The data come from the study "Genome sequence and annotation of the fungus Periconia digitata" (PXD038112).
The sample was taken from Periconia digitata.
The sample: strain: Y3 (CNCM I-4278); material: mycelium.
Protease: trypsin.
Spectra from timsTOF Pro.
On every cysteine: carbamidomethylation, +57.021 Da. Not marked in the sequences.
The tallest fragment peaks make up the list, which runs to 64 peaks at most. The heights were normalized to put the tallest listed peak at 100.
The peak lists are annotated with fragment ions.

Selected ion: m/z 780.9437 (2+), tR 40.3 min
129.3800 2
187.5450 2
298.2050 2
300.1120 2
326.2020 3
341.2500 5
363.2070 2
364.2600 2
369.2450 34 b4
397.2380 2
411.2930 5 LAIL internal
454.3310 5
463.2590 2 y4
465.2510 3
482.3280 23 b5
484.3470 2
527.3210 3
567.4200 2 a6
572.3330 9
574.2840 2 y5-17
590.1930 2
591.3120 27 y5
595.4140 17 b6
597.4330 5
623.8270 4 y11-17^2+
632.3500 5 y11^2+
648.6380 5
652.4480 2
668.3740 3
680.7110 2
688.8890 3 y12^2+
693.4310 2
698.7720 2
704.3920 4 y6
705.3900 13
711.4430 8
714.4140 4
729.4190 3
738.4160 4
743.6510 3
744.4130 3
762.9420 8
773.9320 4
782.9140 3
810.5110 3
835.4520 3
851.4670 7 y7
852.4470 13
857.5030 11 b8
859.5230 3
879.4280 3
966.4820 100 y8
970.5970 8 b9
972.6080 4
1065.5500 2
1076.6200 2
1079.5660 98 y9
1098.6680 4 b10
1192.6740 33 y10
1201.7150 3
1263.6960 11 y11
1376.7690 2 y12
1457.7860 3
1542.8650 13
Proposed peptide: LALAILDFLQTSQK
Confidence: almost certain, 99%
Also possible: none
Molecular formula: C72H121N17O21
Calculated monoisotopic mass: 1559.8923 Da
Intensity explained: 70%
Bond coverage: 9 of 13
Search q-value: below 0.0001
From protein: STI1 domain-containing protein (PDIGIT_LOCUS1198, A0A9W4XDS8)
Position in protein: 64-77
Protein's organism: Periconia digitata